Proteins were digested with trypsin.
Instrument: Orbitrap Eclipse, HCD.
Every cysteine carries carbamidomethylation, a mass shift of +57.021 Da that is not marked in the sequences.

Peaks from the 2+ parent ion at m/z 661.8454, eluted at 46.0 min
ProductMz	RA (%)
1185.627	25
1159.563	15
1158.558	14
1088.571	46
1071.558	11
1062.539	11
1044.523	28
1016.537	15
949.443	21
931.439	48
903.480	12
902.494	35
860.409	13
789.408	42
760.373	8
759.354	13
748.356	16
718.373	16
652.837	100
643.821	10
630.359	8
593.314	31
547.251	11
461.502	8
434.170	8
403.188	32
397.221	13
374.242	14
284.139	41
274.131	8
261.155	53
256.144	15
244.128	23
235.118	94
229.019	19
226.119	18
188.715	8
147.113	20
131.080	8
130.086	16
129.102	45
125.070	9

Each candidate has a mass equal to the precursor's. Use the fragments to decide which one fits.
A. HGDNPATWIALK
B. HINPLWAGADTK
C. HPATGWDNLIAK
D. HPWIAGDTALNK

Answer: D, HPWIAGDTALNK. Counting the matched b and y ions gives 3 for A, 4 for B, 5 for C and 12 for D.

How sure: confident
Annotation: y1 +K at 147.113; y2 +N at 261.155; y3 +L at 374.242; y7 at 718.373; y8 +A at 789.408; y9 +I at 902.494; y10 +W at 1088.571; y11 +P at 1185.627; y11++ at 593.314; b2 +HP at 235.118; b9 at 949.443; b10 +L at 1062.539; y1-H2O at 129.102; y1-NH3 at 130.086; y2-NH3 at 244.128; y10-NH3 at 1071.558; b3-H2O at 403.188; b7-H2O at 759.354; b8-H2O at 860.409; b9-H2O at 931.439; b10-H2O at 1044.523; b11-H2O at 1158.558; b11-NH3 at 1159.563; prec-H2O++ at 652.837; int. PW-CO at 256.144; int. PW at 284.139; int. PWI at 397.221